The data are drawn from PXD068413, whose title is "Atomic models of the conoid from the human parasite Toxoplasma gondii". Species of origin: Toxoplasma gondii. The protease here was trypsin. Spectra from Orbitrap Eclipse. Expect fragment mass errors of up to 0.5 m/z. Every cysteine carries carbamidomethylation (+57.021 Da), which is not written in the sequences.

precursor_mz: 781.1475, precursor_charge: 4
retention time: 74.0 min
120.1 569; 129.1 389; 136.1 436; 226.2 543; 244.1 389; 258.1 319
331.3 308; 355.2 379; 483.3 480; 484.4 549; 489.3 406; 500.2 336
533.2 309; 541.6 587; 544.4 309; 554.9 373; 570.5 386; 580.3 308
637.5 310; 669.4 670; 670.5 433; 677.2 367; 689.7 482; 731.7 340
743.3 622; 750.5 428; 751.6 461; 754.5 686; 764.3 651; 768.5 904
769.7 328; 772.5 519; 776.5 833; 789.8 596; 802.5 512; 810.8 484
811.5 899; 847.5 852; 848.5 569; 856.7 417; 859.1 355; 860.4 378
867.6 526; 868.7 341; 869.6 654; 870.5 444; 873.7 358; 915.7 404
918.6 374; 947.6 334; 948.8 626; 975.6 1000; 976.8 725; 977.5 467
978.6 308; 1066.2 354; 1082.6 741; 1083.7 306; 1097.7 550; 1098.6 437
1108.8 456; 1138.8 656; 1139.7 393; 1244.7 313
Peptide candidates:
- KPSLSGVVVTEFQEPQEQYGAASSLASSPK, almost certain
Modified residues: none
Chemical formula: C137H217N35O48
Error: -0.2 ppm
Explained intensity: 37%
Protein's organism: Toxoplasma gondii
Fragment matches: F immonium 120.1 | Y immonium 136.1 | b2+ 226.2 | y2+ 244.1 | y3+ 331.3 | y5+ 489.3 | b6+ 570.5 | b7+ 669.4 | b14++ 751.6 | b8+ 768.5 | b8+ isotope 769.7 | y8+ 776.5 | y9+ 847.5 | y9+ isotope 848.5 | b9+ 867.6 | b9+ isotope 868.7 | y10+ 918.6 | y11+ 975.6 | y11+ isotope 976.8 | b11+ 1097.7 | b11+ isotope 1098.6